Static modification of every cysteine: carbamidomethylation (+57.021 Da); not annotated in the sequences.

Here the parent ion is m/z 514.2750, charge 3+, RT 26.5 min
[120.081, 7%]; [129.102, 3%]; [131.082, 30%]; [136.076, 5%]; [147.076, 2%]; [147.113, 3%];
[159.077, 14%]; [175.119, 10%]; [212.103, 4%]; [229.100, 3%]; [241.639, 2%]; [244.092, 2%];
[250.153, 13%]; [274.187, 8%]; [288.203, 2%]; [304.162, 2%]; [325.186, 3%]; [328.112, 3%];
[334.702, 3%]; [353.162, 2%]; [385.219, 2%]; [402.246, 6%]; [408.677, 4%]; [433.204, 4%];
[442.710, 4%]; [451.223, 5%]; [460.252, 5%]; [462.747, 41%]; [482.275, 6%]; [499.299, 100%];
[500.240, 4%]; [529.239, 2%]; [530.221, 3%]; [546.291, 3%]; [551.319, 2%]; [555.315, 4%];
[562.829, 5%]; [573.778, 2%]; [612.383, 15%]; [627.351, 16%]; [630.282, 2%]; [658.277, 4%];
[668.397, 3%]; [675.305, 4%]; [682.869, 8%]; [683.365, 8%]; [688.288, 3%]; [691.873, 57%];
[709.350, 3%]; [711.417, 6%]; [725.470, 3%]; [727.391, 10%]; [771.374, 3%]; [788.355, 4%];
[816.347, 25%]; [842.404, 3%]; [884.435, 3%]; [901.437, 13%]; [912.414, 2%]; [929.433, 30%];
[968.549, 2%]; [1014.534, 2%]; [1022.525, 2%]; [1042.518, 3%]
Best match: SAEERDQLLPNLR
Probability correct: 99%
Runners-up: none close
Chemical formula: C64H109N21O23 | Monoisotopic mass: 1539.8005 Da | Mass error: +1.7 ppm | Intensity explained: 73% | From protein: Pterin-4-alpha-carbinolamine dehydratase (PCBD1, P61457) | Position in protein: 9-21 | Order not fixed by the main ion series: none
Assigned peaks:
y1: 175.119
y2: 288.203
y3: 402.246
y4: 499.299
y4++: 250.153
y5: 612.383
y6: 725.470
y8: 968.549
y9++: 562.829
y10++: 627.351
y11++: 691.873
y12++: 727.391
b2: 159.077
b6: 688.288
b7: 816.347
b7++: 408.677
b8: 929.433
b9: 1042.518
y3-NH3: 385.219
y4-NH3: 482.275
y4-NH3++: 241.639
y11-H2O++: 682.869
y11-NH3++: 683.365
b8-NH3: 912.414
a2: 131.082
a7: 788.355
a8: 901.437
internal PN: 212.103
internal DQ: 244.092
internal LPN: 325.186
internal ERDQ: 529.239
internal EERD: 530.221

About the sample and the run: Source organism: Homo sapiens. The sample: run type: fraction series; strain: Hep3B; material: cells; health: hepatocellular carcinoma; method: Q Exactive, data-dependent LC-MS/MS; fraction: fraction 2. The data were collected using HCD fragmentation.